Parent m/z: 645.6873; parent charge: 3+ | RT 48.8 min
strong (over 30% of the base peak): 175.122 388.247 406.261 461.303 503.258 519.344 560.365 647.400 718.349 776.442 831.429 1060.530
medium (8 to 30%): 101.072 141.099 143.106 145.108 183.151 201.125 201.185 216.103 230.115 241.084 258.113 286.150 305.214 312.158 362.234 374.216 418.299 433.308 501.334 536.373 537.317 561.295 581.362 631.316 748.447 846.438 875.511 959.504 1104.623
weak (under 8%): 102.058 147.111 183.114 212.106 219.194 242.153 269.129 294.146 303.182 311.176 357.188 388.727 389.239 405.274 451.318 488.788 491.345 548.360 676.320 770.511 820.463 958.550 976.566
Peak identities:
175.12  y1 +R
303.18  y2 +Q
374.22  y3 +A
503.26  y4 +E
631.32  y5 +Q
718.35  y6 +S
831.43  y7 +L
959.50  y8 +Q
1060.53  y9 +T
406.26  b1 +(+304.21)-T
519.34  b2 +L
647.40  b3 +Q
776.44  b4 +E
875.51  b5 +V
976.57  b6 +T
1104.62  b7 +Q
286.15  y2-NH3
357.19  y3-NH3
501.33  b2-H2O
958.55  b6-H2O
491.35  a2
748.45  a4
183.11  internal VT-H2O
201.13  internal VT
230.12  internal TQ
242.15  internal LQ
101.07  imm. Q
305.21  tag ion
Sequences that fit:
- (+304.21)-TLQEVTQLSQEAQR, near certain
Modifications: an iTRAQ 8-plex tag on the N-terminus
Theoretical neutral mass: 1934.0376 Da
Cleavages seen: 13 of 13
Source protein: Trifunctional enzyme subunit alpha, mitochondrial (HADHA, P40939)
Order taken from the database: none

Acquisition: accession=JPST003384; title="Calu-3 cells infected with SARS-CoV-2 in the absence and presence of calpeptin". Sample from Homo sapiens. Recorded for this sample: strain: Calu-3; material: cells. Digestion: trypsin. The peptides were measured on TripleTOF 5600.